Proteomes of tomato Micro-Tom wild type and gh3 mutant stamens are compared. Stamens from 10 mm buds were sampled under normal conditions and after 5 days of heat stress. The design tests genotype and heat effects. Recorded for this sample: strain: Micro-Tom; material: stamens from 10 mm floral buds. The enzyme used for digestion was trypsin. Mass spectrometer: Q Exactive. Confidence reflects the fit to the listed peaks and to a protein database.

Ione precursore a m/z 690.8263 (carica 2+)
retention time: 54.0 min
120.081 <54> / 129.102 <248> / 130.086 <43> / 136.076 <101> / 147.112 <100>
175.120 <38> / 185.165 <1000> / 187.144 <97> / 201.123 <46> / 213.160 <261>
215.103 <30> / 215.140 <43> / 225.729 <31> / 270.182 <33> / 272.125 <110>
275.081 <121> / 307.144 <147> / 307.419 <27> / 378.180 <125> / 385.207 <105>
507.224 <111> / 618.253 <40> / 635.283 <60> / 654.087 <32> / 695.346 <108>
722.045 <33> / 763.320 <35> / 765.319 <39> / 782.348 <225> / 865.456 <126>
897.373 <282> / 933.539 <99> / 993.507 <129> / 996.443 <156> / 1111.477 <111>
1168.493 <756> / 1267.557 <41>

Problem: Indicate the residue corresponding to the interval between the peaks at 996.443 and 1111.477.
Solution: They sit 115.034 apart, and that matches aspartate (D) (residue mass 115.027).

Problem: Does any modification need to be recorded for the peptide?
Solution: Yes, the peptide is modified: carbamidomethylation on C11.

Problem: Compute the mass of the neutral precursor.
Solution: M = (m/z − 1.00728) × 2 = 1379.638 Da.

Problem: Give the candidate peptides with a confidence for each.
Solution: LVGDVDFQEAC(cam)K
Confidence: almost certain
Close rivals: none found

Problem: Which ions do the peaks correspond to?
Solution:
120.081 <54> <imm. F> / 129.102 <248> <y1-H2O> / 130.086 <43> <y1-NH3> / 136.076 <101> <?> / 147.112 <100> <y1>
175.120 <38> <?> / 185.165 <1000> <a2> / 187.144 <97> <?> / 201.123 <46> <?> / 213.160 <261> <b2>
215.103 <30> <int. DV> / 215.140 <43> <?> / 225.729 <31> <?> / 270.182 <33> <b3> / 272.125 <110> <int. VGD>
275.081 <121> <?> / 307.144 <147> <y2> / 307.419 <27> <?> / 378.180 <125> <y3> / 385.207 <105> <b4>
507.224 <111> <y4> / 618.253 <40> <y5-NH3> / 635.283 <60> <y5> / 654.087 <32> <?> / 695.346 <108> <?>
722.045 <33> <?> / 763.320 <35> <?> / 765.319 <39> <y6-NH3> / 782.348 <225> <y6> / 865.456 <126> <?>
897.373 <282> <y7> / 933.539 <99> <?> / 993.507 <129> <?> / 996.443 <156> <y8> / 1111.477 <111> <y9>
1168.493 <756> <y10> / 1267.557 <41> <y11>

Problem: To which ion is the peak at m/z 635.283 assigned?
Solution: m/z 635.283 corresponds to y5, i.e. the last 5 residues (QEACK), charge 1+.

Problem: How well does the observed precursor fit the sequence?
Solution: -0.8 ppm, based on a calculated m/z of 690.8268.

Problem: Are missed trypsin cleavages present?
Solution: Zero missed sites.

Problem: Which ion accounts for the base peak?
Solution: m/z 185.165: a2, the first 2 residues (LV), charge 1+, minus CO.